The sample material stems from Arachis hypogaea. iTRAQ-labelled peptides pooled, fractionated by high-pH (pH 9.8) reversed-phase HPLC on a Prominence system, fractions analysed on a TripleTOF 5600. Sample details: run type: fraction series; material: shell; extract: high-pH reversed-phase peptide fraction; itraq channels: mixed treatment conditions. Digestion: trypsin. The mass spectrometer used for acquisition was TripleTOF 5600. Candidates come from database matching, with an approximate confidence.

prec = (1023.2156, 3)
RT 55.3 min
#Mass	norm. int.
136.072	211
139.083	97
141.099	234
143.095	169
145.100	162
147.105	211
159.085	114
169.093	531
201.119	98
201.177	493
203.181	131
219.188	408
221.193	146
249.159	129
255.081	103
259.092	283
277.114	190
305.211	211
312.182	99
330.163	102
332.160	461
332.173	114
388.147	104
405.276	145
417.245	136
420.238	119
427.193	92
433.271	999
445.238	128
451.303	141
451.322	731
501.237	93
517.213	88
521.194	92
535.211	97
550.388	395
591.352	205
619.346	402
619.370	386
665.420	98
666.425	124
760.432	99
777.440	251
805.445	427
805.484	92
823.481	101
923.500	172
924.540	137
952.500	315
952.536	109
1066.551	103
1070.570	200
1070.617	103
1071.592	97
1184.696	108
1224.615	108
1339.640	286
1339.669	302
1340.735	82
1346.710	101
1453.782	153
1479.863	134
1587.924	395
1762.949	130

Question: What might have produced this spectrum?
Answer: [iTRAQ8plex]-QWWFGGGTDLTPAYIFEEDVK[iTRAQ8plex] (confident)

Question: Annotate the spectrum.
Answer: 451.322 y1, 550.388 y2, 665.420 y3, 923.500 y5, 1070.570 y6, 1346.710 y8, 433.271 b1, 619.346 b2, 805.445 b3, 952.500 b4, 1066.551 b6, 1224.615 b8, 1339.640 b9, 405.276 a1, 591.352 a2, 777.440 a3, 332.160 int(PAY)

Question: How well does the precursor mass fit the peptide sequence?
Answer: theoretical_mz=1023.1936; error=+21.5 ppm.

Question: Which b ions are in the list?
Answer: b1, b2, b3, b4, b6, b8 and b9.

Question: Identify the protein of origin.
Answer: coproporphyrinogen oxidase (Ahy_B07g088937, A0A444YFW7), residues 215 to 235 (shared; other genes: 1).

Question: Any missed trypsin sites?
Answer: No site was missed.